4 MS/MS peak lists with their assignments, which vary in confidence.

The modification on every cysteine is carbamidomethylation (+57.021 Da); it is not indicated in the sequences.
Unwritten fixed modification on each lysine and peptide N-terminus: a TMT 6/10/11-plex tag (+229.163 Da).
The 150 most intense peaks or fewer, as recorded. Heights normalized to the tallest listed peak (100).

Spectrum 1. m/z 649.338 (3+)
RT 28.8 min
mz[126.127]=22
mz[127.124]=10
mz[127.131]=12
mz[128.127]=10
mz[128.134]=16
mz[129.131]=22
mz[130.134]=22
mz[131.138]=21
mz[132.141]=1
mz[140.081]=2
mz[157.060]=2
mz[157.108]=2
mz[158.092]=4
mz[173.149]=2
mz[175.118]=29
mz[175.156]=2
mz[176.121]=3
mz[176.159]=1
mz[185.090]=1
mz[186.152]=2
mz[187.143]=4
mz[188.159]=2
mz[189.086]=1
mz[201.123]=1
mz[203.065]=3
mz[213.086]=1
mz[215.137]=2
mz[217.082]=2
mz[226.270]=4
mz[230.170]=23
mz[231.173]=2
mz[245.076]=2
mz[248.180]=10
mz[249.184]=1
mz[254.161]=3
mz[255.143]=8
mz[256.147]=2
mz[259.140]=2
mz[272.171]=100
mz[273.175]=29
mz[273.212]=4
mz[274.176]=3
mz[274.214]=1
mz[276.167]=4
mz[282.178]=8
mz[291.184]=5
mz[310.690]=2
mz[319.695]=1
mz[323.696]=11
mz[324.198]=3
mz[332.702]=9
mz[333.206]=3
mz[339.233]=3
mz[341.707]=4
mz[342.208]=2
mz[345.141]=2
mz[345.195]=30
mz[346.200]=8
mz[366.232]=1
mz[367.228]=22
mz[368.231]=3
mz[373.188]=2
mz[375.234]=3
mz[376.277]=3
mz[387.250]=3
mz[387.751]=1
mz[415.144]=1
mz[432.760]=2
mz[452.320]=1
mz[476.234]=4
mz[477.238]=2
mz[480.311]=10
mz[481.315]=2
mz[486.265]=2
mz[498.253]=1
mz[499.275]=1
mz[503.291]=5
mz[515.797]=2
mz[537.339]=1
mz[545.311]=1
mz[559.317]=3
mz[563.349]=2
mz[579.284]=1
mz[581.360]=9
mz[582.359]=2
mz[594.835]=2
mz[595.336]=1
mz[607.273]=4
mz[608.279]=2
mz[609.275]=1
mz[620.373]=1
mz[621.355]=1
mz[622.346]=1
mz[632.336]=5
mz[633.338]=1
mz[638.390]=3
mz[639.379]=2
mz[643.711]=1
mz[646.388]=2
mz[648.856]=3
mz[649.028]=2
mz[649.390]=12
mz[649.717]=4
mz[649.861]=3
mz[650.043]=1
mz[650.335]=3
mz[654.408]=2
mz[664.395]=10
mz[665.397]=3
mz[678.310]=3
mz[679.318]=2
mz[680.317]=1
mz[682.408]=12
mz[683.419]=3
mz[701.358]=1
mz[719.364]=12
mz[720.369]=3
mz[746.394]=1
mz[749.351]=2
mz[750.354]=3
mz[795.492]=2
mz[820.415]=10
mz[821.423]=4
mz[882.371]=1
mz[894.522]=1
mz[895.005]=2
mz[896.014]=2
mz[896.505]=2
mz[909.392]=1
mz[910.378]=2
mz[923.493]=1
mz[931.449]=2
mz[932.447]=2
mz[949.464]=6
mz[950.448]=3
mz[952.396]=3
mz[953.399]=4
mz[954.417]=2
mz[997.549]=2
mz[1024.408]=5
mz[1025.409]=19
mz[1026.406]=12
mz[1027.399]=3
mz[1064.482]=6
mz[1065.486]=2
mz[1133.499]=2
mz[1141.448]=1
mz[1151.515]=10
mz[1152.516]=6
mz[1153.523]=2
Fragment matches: 175.12 y1, 230.17 whole tag, 367.23 b1, 130.13 reporter, 129.13 reporter, 126.13 reporter, 131.14 reporter, 128.13 reporter, 682.41 b4, 127.13 reporter, 719.36 y6, 480.31 b2, 820.42 y7, 1151.52 y10, 127.12 reporter, 664.40 b4-H2O, 128.13 reporter, 332.70 b4-H2O++, 581.36 b3, 282.18 b3-H2O++, 949.46 y8, 1152.52 y10 13C, 1064.48 y9, 503.29 y4, 291.18 b3++, 632.34 y5, 158.09 y1-NH3, 821.42 y7 13C, 341.71 b4++, 276.17 y2, 720.37 y6 13C, 368.23 b1 13C, 176.12 y1 13C, 665.40 b4-H2O 13C, 375.23 y3, 333.21 b4-H2O++ 13C, 339.23 a1, 259.14 y2-NH3, 231.17 whole tag 13C, 345.14 internal SEQ, 931.45 y8-H2O, 486.27 y4-NH3, 563.35 b3-H2O, 1133.50 y10-H2O, 582.36 b3 13C, 432.76 b6-H2O++, 481.32 b2 13C, 997.55 b7, 1065.49 y9 13C, 654.41 a4, 342.21 b4++ 13C, 795.49 b5, 1153.52 y10 13C2, 932.45 y8-H2O 13C, 157.11 y1-H2O, 499.28 b7++, 633.34 y5 13C, 452.32 a2, 132.14 reporter 13C, 701.36 y6-H2O
Match: HITTISDETSEQVTR
Confidence in the match: confident

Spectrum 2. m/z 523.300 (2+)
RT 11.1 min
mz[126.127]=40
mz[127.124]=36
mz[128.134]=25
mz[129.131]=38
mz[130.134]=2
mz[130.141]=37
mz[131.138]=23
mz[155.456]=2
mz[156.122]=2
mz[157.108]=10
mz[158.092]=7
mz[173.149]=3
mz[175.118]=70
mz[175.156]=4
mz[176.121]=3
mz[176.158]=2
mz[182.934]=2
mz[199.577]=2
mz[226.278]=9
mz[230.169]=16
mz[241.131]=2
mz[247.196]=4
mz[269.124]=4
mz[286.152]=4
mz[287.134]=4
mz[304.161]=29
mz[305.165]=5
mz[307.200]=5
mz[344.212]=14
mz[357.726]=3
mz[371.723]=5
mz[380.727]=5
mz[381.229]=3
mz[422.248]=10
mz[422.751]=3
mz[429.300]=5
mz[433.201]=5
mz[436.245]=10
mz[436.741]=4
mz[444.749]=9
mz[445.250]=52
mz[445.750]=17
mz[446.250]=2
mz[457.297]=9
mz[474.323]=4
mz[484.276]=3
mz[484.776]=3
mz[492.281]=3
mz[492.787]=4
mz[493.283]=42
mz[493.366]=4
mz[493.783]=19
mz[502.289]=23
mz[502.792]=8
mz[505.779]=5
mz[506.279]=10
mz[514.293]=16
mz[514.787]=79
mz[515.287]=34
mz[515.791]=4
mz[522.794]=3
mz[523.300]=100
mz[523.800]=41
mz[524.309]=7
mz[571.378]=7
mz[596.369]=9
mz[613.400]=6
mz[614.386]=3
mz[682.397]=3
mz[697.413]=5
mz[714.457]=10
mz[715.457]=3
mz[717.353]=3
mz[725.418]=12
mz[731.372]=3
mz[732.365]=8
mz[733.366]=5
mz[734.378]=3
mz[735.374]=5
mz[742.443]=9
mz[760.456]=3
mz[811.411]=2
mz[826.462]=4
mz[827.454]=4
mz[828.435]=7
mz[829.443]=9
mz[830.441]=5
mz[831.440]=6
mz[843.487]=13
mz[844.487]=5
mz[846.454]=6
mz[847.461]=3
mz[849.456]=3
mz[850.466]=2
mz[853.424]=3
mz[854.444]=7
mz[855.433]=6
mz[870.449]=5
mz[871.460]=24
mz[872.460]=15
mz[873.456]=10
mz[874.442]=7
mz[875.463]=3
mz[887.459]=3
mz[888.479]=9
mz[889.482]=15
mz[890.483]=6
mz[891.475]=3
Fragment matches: 523.30 p++, 514.79 p-NH3++, 175.12 y1, 523.80 p++ 13C, 126.13 reporter, 129.13 reporter, 130.14 reporter, 127.12 reporter, 515.29 p-NH3++ 13C, 304.16 y2, 128.13 reporter, 131.14 reporter, 514.29 p-H2O++, 230.17 whole tag, 344.21 b2, 725.42 b5-NH3, 436.25 b6++, 157.11 y1-H2O, 742.44 b5, 457.30 b3, 596.37 b4-NH3, 158.09 y1-NH3, 613.40 b4, 371.72 b5++, 305.17 y2 13C, 433.20 y3, 307.20 b4++, 429.30 a3, 286.15 y2-H2O, 515.79 p-NH3++ 13C2, 287.13 y2-NH3, 176.12 y1 13C, 130.13 reporter
Match: GGIREER
Confidence in the match: tentative
Alternative assignments: GGLREER - tentative

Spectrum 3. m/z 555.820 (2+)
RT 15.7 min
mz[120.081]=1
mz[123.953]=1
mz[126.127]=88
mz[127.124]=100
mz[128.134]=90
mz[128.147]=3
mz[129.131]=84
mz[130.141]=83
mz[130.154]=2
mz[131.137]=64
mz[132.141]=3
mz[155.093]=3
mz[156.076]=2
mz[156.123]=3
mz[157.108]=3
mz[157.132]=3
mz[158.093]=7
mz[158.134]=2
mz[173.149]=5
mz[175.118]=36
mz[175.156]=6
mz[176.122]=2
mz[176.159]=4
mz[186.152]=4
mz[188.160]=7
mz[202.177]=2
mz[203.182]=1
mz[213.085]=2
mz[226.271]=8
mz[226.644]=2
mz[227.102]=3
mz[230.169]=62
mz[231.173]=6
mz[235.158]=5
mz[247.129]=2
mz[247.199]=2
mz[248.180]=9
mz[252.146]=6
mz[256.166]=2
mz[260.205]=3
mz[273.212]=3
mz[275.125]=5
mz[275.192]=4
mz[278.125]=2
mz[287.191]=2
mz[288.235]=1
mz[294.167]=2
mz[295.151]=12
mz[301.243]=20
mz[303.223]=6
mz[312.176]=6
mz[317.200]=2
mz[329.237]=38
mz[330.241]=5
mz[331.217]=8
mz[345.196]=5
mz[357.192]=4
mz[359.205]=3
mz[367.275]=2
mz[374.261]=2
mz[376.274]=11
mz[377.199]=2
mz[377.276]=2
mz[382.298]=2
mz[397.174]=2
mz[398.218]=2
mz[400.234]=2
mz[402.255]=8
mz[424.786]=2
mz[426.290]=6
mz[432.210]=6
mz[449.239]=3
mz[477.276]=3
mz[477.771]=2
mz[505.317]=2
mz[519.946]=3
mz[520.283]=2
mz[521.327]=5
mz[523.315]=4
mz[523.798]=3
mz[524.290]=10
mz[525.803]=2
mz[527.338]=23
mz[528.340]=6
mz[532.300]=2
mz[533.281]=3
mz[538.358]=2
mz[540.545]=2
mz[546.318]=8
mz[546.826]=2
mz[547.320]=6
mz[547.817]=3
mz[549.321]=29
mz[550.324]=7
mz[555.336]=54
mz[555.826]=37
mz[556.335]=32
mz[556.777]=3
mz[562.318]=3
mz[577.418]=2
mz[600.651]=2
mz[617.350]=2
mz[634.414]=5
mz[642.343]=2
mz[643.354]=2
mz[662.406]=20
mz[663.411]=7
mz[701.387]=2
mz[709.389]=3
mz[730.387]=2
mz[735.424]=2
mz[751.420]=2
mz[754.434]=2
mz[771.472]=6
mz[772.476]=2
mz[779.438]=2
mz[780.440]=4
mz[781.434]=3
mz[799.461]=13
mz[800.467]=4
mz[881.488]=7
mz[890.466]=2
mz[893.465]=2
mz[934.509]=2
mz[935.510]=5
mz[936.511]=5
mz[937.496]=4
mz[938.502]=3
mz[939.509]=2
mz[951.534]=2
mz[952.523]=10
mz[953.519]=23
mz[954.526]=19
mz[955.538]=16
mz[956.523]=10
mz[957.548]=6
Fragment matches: 127.12 reporter, 128.13 reporter, 126.13 reporter, 129.13 reporter, 130.14 reporter, 131.14 reporter, 230.17 whole tag, 175.12 y1, 549.32 b3, 662.41 b4, 799.46 b5, 295.15 y2-NH3, 402.26 b2, 331.22 b1, 550.32 b3 13C, 663.41 b4 13C, 158.09 y1-NH3, 312.18 y2, 432.21 y3-NH3, 771.47 a5, 231.17 whole tag 13C, 303.22 a1, 936.51 b6, 634.41 a4, 521.33 a3, 800.47 b5 13C, 132.14 reporter 13C, 157.11 y1-H2O, 709.39 y5, 562.32 y4, 449.24 y3, 772.48 a5 13C, 176.12 y1 13C, 400.23 b5++, 294.17 y2-H2O, 374.26 a2, 398.22 internal FIH, 120.08 F immonium
Match: TAFIHHR
Confidence in the match: confident

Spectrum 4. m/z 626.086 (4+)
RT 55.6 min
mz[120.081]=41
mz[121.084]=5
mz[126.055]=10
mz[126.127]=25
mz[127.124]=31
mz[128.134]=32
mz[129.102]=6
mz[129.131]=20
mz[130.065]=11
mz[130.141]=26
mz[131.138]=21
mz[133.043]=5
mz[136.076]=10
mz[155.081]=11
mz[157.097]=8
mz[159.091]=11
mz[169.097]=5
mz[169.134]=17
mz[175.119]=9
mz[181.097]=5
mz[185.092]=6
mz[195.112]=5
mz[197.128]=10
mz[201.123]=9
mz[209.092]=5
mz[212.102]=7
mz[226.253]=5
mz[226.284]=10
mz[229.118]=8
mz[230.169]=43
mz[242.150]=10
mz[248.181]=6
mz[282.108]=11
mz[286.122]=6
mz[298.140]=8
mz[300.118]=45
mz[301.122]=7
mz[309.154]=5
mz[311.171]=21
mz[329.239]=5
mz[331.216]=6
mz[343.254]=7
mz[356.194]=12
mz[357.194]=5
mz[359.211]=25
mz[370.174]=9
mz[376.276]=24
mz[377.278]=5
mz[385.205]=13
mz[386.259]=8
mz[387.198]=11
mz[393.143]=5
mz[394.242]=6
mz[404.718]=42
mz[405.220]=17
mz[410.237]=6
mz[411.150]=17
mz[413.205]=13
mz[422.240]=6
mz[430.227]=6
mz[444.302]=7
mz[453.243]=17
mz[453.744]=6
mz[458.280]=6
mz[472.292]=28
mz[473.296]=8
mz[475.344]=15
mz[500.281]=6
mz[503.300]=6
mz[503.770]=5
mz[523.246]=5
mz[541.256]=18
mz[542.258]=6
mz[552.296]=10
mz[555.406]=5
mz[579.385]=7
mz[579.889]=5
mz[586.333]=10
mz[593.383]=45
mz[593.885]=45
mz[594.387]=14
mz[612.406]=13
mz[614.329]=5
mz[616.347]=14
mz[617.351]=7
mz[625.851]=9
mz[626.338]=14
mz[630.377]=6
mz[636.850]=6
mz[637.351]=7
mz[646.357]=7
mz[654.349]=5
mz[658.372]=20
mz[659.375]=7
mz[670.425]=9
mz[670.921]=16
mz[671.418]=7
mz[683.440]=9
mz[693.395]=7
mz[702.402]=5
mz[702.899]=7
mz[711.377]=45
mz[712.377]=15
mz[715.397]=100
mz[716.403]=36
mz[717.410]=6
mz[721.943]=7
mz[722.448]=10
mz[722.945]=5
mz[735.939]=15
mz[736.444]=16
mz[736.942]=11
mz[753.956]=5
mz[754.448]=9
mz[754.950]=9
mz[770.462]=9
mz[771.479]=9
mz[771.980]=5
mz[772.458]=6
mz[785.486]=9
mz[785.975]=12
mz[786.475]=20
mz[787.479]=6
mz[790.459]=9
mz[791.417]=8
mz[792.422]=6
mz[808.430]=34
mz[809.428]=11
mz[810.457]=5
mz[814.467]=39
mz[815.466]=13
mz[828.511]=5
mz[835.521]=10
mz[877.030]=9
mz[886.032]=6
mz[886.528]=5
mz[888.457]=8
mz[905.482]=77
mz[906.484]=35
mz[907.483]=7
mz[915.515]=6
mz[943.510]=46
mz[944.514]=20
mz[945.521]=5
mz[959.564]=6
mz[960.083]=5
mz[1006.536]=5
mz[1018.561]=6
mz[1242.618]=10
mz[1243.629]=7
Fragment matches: 715.40 b4, 905.48 y8, 943.51 b6, 300.12 internal PSD, 711.38 y6, 230.17 whole tag, 404.72 y7++, 814.47 b5, 716.40 b4 13C, 906.48 y8 13C, 808.43 y7, 128.13 reporter, 127.12 reporter, 472.29 b2, 130.14 reporter, 359.21 b1, 126.13 reporter, 131.14 reporter, 129.13 reporter, 658.37 b3, 944.51 b6 13C, 541.26 internal PSDLQ, 405.22 y7++ 13C, 453.24 y8++, 712.38 y6 13C, 616.35 internal PPPNIP, 815.47 b5 13C, 413.21 internal VEPS, 356.19 y6++, 809.43 y7 13C, 159.09 W immonium, 282.11 internal PSD-H2O, 387.20 y3, 242.15 internal LQ, 1242.62 b9, 201.12 internal VE-CO, 370.17 y3-NH3, 157.10 internal GV, 229.12 internal VE, 888.46 y8-NH3, 791.42 y7-NH3, 473.30 b2 13C, 659.38 b3 13C, 1243.63 b9 13C, 907.48 y8 13C2, 617.35 internal PPPNIP 13C, 444.30 a2, 301.12 internal PSD 13C, 212.10 internal PN, 915.52 a6, 185.09 internal PS, 717.41 b4 13C2, 422.24 internal PPNI, 630.38 a3, 331.22 a1, 129.10 internal GV-CO, 453.74 y8++ 13C, 542.26 internal PSDLQ 13C, 500.28 y4, 1018.56 y9, 792.42 y7-NH3 13C, 614.33 y5, 195.11 internal PP, 357.19 internal IWG, 945.52 b6 13C2, 309.15 internal PPN, 654.35 internal PSDLQI
Match: EIWGVEPSDLQIPPPNIPRD
Confidence in the match: confident

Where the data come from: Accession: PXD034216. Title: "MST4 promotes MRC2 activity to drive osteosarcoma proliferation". The sample was prepared from Homo sapiens. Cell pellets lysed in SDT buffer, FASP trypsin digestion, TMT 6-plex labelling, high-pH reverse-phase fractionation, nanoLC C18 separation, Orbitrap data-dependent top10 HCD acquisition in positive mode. For digestion, trypsin was used. Recorded with HCD fragmentation (instrument: Orbitrap Fusion).